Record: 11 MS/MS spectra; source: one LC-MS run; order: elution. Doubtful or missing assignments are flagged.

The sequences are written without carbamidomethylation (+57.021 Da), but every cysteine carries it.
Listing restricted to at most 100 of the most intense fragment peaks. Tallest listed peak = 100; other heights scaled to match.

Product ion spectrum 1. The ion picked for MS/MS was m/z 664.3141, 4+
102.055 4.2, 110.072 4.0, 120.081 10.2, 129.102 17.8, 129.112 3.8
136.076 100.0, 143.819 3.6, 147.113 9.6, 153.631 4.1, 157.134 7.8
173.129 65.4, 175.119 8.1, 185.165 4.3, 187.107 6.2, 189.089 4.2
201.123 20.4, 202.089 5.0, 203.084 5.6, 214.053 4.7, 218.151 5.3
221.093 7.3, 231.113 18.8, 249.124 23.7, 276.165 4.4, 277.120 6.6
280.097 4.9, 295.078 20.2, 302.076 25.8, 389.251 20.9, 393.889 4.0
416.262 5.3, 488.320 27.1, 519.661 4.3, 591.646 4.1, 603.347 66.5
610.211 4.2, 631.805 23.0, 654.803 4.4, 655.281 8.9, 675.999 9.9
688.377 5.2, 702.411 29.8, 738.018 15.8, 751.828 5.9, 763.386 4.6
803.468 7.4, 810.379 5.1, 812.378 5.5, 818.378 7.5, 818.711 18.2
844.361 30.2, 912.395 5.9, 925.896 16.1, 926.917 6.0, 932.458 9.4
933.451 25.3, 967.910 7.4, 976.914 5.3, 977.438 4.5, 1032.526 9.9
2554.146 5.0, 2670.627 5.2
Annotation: 136.076 immonium Y, 603.347 y5, 173.129 a2, 844.361 b15 2+, 702.411 y6, 488.320 y4, 389.251 y3, 201.123 b2, 818.711 y21 3+ M+1, 925.896 b16 2+, 175.119 y1, 818.378 y21 3+, 967.910 b17-NH3 2+, 803.468 y7, 751.828 b13 2+, 276.165 y2, 102.055 immonium E, 129.112 immonium R
Sequence: SLSEDDDSRRPEDANYTVDVLTR at M+1 - high, 90%
Matched intensity: 54%

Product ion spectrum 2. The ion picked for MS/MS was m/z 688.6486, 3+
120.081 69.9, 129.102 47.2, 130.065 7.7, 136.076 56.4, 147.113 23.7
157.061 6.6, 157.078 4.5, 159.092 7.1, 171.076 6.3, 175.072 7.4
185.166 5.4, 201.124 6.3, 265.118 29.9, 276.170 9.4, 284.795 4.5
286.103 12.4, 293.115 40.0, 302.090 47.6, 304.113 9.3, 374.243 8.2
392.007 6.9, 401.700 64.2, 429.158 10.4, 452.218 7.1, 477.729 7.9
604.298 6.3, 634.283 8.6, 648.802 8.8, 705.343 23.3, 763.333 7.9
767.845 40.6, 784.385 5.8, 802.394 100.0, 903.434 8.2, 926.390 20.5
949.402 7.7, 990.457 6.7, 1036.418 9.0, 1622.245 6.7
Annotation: 802.394 y7, 120.081 immonium F, 401.700 y7 2+, 136.076 immonium Y, 129.102 y1-H2O, 293.115 b2, 265.118 a2, 147.113 y1, 705.343 y6, 926.390 b7, 276.170 int(FK), 374.243 y3, 903.434 y8, 452.218 y8 2+, 990.457 y9, 604.298 y5, 784.385 y7-H2O
Sequence: YEFKQDDFSTPTDDLNK at M+1 - very high, 99%
Matched intensity: 69%

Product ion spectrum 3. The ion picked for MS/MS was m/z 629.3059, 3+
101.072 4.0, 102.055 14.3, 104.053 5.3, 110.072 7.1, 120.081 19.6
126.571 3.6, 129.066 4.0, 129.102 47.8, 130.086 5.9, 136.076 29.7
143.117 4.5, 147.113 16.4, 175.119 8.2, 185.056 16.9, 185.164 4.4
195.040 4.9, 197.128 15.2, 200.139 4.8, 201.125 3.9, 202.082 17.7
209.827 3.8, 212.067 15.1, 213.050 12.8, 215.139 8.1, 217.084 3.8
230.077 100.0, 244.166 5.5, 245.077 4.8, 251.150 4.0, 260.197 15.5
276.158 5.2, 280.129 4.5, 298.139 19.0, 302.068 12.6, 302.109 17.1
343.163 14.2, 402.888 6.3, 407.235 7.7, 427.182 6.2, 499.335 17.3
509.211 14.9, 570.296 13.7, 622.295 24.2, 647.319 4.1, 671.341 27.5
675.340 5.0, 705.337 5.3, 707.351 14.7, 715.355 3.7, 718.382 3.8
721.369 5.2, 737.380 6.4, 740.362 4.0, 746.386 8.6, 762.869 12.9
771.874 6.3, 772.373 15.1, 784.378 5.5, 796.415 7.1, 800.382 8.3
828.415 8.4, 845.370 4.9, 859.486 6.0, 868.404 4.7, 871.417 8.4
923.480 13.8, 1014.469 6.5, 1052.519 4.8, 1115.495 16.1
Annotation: 230.077 b2, 129.102 y1-H2O, 136.076 immonium Y, 671.341 y5, 622.295 y10 2+, 202.082 a2, 147.113 y1, 1115.495 y9, 260.197 y2, 212.067 b2-H2O, 772.373 y13 2+ M+1, 707.351 y12 2+, 102.055 immonium E, 343.163 b3, 570.296 y4, 762.869 y13-H2O 2+, 213.050 b2-NH3, 871.417 y7, 828.415 y14 2+, 800.382 y6, 407.235 y3, 796.415 y14-CH4SO 2+, 1014.469 b9, 771.874 y13 2+, 130.086 y1-NH3, 104.053 immonium M, 245.077 int(DE), 868.404 b8-NH3, 217.084 int(DE-CO)
Sequence: DNLEGLKDEAETYM(+15.99)LK at M+1 - very high, 99%
Matched intensity: 61% | From protein: Structural maintenance of chromosomes protein 4 (SMC4, Q9FJL0)

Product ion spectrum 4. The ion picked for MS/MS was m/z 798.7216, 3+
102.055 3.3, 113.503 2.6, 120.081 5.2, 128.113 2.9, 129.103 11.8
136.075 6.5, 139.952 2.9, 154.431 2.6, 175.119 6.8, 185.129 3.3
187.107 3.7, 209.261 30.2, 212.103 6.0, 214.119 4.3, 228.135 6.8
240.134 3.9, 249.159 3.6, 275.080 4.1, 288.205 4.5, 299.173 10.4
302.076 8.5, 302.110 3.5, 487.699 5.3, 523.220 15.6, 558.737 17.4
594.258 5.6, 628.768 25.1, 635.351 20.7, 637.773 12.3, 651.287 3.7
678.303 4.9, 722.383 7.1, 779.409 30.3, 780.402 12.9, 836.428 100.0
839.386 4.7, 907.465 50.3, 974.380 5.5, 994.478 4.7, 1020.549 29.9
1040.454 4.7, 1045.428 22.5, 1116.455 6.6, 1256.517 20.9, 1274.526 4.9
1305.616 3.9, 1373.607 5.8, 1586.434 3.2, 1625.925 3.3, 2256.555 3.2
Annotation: 836.428 y8, 907.465 y9, 779.409 y7, 1020.549 y10, 628.768 b12-H2O 2+, 1045.428 b9, 1256.517 b12-H2O, 635.351 y5, 558.737 b10 2+, 523.220 b9 2+, 637.773 b12 2+, 299.173 int(IAGG), 722.383 y6, 175.119 y1, 1116.455 b10, 136.075 immonium Y, 1373.607 b13, 594.258 b11 2+, 487.699 b8 2+, 1274.526 b12, 678.303 b13-H2O 2+, 288.205 y2, 214.119 int(AAA), 240.134 b2-H2O, 187.107 int(SV), 102.055 immonium E, 185.129 int(IA)
Sequence: KEEEEEEAAAASVIAGGSPYSIR at M+1 - very high, 99%
Matched intensity: 75%

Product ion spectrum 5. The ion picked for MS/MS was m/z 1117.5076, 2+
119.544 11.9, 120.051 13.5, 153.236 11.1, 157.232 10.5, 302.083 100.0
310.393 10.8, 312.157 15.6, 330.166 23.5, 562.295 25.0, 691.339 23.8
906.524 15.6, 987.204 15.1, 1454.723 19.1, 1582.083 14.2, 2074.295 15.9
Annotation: 562.295 y5, 691.339 y6, 330.166 b3, 312.157 b3-H2O
Sequence: VETINDGM(+15.99)QEFYVEFNGPK at M+1 - low, 55%; VETIN(+0.98)DGM(+15.99)QEFYVEFNGPK - very low, 5%; anything else - low, 40%

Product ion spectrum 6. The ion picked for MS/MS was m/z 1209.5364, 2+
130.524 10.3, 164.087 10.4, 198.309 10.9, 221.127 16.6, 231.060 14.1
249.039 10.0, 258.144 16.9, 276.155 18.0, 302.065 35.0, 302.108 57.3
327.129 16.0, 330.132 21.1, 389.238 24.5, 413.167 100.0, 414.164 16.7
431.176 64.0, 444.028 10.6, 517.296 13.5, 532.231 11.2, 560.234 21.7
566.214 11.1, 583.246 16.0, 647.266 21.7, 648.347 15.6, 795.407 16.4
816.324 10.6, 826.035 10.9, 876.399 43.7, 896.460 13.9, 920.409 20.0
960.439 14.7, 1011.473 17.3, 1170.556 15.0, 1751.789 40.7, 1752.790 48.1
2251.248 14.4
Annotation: 413.167 b4-H2O, 431.176 b4, 1752.790 y15 M+1, 876.399 y15 2+, 1751.789 y15, 389.238 y3, 560.234 b5-H2O, 647.266 b6-H2O, 330.132 b3, 276.155 y2, 1011.473 y8, 258.144 y2-H2O, 414.164 int(SPND), 795.407 y6, 583.246 int(PNDQQ), 327.129 int(PND), 648.347 y5, 231.060 b2, 896.460 y7, 517.296 y4
Sequence: DDVTFSPNDQQSADTFMQLEK at M+2 - very high, 98%
Matched intensity: 68%

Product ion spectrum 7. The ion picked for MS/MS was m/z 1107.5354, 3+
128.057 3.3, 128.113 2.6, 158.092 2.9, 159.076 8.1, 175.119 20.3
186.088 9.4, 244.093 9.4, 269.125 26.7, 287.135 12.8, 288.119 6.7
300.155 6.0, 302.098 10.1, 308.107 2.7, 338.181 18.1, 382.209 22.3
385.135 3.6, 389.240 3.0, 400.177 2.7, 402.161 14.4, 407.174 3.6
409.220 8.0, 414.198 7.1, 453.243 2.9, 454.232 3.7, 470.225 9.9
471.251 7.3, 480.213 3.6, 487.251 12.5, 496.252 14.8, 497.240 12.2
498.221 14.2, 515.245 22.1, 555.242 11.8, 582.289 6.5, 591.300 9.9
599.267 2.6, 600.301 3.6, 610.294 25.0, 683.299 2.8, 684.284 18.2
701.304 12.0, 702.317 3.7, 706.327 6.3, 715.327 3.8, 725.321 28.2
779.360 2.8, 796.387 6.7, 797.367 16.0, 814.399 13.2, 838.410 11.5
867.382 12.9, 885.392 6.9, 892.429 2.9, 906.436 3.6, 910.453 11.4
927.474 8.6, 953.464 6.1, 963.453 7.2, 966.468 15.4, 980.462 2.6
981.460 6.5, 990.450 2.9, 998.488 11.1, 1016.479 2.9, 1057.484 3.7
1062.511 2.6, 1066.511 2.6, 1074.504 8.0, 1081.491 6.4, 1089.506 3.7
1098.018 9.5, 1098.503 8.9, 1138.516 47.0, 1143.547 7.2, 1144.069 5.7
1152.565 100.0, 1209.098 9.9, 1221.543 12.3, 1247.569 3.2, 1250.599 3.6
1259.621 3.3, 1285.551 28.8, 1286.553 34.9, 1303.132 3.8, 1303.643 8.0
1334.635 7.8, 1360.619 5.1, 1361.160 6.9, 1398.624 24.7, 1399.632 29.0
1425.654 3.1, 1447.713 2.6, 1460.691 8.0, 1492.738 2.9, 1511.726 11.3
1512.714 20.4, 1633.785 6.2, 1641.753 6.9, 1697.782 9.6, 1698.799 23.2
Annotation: 1152.565 y21 2+, 1399.632 b14-NH3 M+1, 269.125 b3-H2O, 1398.624 b14-NH3, 382.209 b4-H2O, 1512.714 b15, 287.135 b3, 838.410 y15-NH3 2+, 998.488 b10-H2O, 591.300 y5, 1209.098 y22 2+, 186.088 b2, 1303.643 y24 2+ M+1, 1460.691 y27 2+, 471.251 b5, 1143.547 y21-H2O 2+, 885.392 b9-H2O, 582.289 y10 2+, 706.327 y6, 715.327 b7, 1303.132 y24 2+, 454.232 b5-NH3, 1250.599 y11, 600.301 b6, 1259.621 y23 2+, 389.240 y3, 158.092 a2, 1016.479 b10, 1492.738 y13, 453.243 b5-H2O, 1062.511 y9
Sequence: NATIAEDSTIPSTNPDTVLESTEKVDSDLEK at M+1 - very high, 99%
Matched intensity: 35%

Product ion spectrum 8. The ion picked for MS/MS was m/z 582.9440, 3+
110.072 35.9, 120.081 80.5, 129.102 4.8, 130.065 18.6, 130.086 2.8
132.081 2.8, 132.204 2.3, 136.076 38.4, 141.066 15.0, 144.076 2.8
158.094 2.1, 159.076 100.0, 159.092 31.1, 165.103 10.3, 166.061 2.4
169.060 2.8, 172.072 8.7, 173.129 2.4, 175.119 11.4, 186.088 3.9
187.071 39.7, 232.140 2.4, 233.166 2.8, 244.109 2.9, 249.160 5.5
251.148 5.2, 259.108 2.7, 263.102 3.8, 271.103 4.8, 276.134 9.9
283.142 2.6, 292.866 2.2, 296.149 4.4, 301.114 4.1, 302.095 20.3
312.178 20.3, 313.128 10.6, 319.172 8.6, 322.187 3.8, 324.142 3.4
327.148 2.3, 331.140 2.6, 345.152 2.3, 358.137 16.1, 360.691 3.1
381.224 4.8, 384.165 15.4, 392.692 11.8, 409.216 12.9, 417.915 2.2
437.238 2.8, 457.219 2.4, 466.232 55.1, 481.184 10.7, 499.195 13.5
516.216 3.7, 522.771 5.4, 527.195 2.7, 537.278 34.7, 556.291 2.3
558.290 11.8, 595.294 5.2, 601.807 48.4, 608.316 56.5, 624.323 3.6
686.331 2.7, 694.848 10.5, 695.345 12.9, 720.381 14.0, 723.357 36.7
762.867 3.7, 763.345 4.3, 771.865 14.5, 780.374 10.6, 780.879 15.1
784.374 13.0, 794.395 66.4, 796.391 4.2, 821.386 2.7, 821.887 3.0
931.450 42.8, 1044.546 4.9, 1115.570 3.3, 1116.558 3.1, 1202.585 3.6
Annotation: 159.076 a2, 120.081 immonium F, 794.395 y7, 608.316 y6, 601.807 y11 2+, 931.450 y8, 187.071 b2, 723.357 y13 2+, 110.072 immonium H, 537.278 y5, 159.092 immonium W, 358.137 b4, 780.879 y14 2+ M+1, 771.865 y14-NH3 2+, 409.216 int(SALH), 695.345 y12 2+ M+1, 558.290 y10 2+, 175.119 y1, 780.374 y14 2+, 313.128 int(GWS-H2O), 694.848 y12 2+, 172.072 int(NG), 319.172 y3, 522.771 y9 2+, 251.148 int(LH), 1044.546 y9, 296.149 y6-NH3 2+, 301.114 b3, 186.088 int(AN), 322.187 int(ALH), 324.142 int(HW), 1115.570 y10, 244.109 int(GW), 144.076 int(NG-CO), 169.060 b2-H2O, 527.195 b5-NH3, 686.331 y12-NH3 2+, 331.140 int(GWS), 232.140 y2, 457.219 y8-H2O 2+, 158.094 y1-NH3
Sequence: DANGWSALHWAAFSGR at M+1 - very high, 99%
Matched intensity: 68%

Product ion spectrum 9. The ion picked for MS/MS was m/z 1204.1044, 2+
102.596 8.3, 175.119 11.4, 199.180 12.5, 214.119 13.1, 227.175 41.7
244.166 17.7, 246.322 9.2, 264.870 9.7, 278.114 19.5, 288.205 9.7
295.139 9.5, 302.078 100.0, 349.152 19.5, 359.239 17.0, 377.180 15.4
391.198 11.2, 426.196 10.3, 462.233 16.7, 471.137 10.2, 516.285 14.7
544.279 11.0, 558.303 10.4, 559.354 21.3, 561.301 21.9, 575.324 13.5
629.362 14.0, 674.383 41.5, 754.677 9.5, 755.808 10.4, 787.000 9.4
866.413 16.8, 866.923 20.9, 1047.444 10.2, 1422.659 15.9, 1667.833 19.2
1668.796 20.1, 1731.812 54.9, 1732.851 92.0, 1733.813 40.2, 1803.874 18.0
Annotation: 1731.812 b15, 227.175 b2, 674.383 b6, 559.354 y5, 349.152 int(NYA), 1667.833 b15-CH4SO, 359.239 y3, 866.413 y15 2+, 377.180 int(VNY), 199.180 a2, 175.119 y1, 426.196 int(PNVD), 288.205 y2
Sequence: LLVNYAPNVDEEM(+15.99)NIDSLALR at M+2 - moderate, 70%; LLVN(+0.98)YAPNVDEEM(+15.99)NIDSLALR at M+1 - very low, 15%

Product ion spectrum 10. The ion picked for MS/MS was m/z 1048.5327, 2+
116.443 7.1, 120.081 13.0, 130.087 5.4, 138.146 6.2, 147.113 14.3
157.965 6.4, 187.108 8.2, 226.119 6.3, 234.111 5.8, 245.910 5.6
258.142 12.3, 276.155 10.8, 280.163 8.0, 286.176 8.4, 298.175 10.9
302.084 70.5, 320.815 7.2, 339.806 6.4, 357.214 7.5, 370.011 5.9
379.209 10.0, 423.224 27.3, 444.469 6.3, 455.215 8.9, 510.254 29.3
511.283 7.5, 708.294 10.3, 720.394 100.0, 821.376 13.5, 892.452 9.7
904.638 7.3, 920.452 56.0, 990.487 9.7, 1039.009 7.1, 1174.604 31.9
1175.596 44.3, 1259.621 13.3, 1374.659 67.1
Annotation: 720.394 y6, 1374.659 b12, 920.452 b8, 1174.604 y10, 510.254 y4, 423.224 y3, 147.113 y1, 821.376 b7, 1259.621 b11, 120.081 immonium F, 258.142 y2-H2O, 298.175 int(PLS), 276.155 y2, 708.294 b6, 892.452 a8, 455.215 int(PIED), 280.163 int(PLS-H2O), 1039.009 precursor-NH3 2+, 130.087 y1-NH3
Sequence: DSGRYEIVPIEDPLSFEK at M+2 - very high, 99%
Matched intensity: 65%

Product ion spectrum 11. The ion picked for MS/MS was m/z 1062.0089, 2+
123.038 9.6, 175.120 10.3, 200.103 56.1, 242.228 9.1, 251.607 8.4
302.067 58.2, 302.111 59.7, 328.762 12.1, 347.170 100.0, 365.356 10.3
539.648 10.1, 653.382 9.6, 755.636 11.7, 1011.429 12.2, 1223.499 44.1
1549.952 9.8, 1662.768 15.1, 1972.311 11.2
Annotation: 347.170 b3, 200.103 b2, 1223.499 y11, 1011.429 y9, 175.120 y1
Sequence: AQFLPLLDPDLM(+15.99)DGASDMR at M+2 - low, 60%; AQFLPLLDPDLMDGASDM(+15.99)R at M+2 - very low, 30%

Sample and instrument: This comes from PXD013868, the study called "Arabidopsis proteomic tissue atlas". The material is from Arabidopsis thaliana. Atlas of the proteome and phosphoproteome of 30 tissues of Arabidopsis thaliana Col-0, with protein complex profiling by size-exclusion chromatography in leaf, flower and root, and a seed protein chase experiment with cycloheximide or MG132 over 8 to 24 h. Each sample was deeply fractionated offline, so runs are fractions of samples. Conditions of this sample: strain: Columbia-0; genotype: wild type. Digest: trypsin. The instrument was Q Exactive HF, and the fragmentation method was HCD.